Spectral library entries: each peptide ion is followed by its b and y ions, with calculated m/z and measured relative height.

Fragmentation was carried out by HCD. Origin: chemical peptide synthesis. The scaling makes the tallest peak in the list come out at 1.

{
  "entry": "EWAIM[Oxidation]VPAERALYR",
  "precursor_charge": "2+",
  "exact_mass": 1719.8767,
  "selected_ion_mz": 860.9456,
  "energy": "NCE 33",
  "ms2": [[175.119,1.000,"y1"],[316.129,0.354,"b2"],[338.182,0.093,"y2"],[387.166,0.702,"b3"],[488.272,0.273,"y8++"],[500.250,0.168,"b4"],[522.303,0.166,"y4"],[537.806,0.209,"y9++"],[647.286,0.094,"b5"],[678.405,0.198,"y5"],[796.424,0.235,"y13++"],[975.537,0.470,"y8"],[1074.605,0.132,"y9"],[1546.772,0.080,"b13"]]
}

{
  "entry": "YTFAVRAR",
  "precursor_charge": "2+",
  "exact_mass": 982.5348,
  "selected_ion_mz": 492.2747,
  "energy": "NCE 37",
  "ms2": [[175.119,1.000,"y1"],[246.156,0.203,"y2"],[251.166,0.042,"y4++"],[265.118,0.489,"b2"],[286.685,0.128,"y5++"],[360.219,0.629,"y6++"],[402.257,0.088,"y3"],[410.743,0.913,"y7++"],[412.187,0.065,"b3"],[501.326,0.148,"y4"],[572.363,0.351,"y5"],[582.292,0.011,"b5"],[719.431,0.513,"y6"],[738.393,0.191,"b6"],[809.430,0.057,"b7"],[820.479,0.273,"y7"]]
}

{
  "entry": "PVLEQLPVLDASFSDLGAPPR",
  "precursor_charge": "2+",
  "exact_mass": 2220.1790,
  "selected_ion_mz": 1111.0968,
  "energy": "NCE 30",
  "ms2": [[197.128,0.160,"b2"],[310.213,0.142,"b3"],[369.224,0.142,"y3"],[439.255,0.170,"b4"],[497.283,0.045,"y5"],[567.314,0.281,"b5"],[610.367,0.099,"y6"],[680.398,0.323,"b6"],[812.426,0.031,"y8"],[1046.526,0.052,"y10"],[1117.564,0.117,"y11"],[1232.591,0.082,"y12"],[1345.675,0.095,"y13"],[1541.796,1.000,"y15"],[1654.880,0.136,"y16"],[1782.938,0.038,"y17"]]
}

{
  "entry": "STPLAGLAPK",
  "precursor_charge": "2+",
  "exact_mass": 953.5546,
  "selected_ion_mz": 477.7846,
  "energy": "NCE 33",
  "ms2": [[147.113,0.083,"y1"],[189.087,0.219,"b2"],[244.166,0.504,"y2"],[286.140,0.007,"b3"],[315.203,0.143,"y3"],[335.218,0.010,"y7++"],[383.745,1.000,"y8++"],[428.287,0.018,"y4"],[485.308,0.177,"y5"],[556.345,0.899,"y6"],[669.429,0.488,"y7"],[766.482,0.558,"y8"]]
}

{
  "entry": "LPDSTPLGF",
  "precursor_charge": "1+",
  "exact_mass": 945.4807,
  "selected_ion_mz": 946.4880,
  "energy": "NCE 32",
  "ms2": [[166.086,0.028,"y1"],[211.144,0.495,"b2"],[223.108,0.047,"y2"],[326.171,0.154,"b3"],[336.192,0.096,"y3"],[413.203,0.097,"b4"],[433.245,1.000,"y4"],[514.251,0.250,"b5"],[534.292,0.100,"y5"],[611.304,0.050,"b6"],[724.388,0.067,"b7"],[781.409,0.040,"b8"],[833.404,0.089,"y8"]]
}